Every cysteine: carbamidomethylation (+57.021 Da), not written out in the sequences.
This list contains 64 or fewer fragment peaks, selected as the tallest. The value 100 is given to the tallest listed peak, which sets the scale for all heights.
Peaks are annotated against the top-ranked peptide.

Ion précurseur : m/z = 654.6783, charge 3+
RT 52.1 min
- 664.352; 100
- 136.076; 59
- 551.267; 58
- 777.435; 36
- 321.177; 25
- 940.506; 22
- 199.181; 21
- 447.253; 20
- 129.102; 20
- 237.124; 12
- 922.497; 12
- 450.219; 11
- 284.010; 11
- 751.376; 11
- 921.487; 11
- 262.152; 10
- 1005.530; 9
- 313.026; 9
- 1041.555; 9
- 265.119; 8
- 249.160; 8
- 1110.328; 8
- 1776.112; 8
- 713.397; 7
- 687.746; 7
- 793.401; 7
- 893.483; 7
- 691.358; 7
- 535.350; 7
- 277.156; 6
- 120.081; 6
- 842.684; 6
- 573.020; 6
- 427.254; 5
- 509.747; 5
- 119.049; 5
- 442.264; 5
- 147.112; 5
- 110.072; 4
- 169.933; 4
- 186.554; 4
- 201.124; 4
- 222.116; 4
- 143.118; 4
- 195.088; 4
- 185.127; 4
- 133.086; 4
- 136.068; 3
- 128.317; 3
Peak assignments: y6 (664.352); imm. Y (136.076); y5 (551.267); y7 (777.435); y3 (321.177); y8 (940.506); y1-H2O (129.102); TY-CO internal (237.124); y8-H2O (922.497); y4 (450.219); b7 (751.376); b9 (921.487); y9 (1041.555); TY internal (265.119); YL-CO internal (249.160); a9 (893.483); YL internal (277.156); y1 (147.112); imm. H (110.072); b2 (201.124); HG internal (195.088)
Assignment: TVQHGVEGLTYLLTESSK
Confidence: 99%
Mods: none | Elemental formula: C86H140N22O30 | Calculated monoisotopic mass: 1961.0106 Da | Residues whose order the peaks leave open: T1-V2, Q3-E7, G8-L9

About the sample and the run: The origin of the sample is Homo sapiens. Peptide fragmentation: HCD.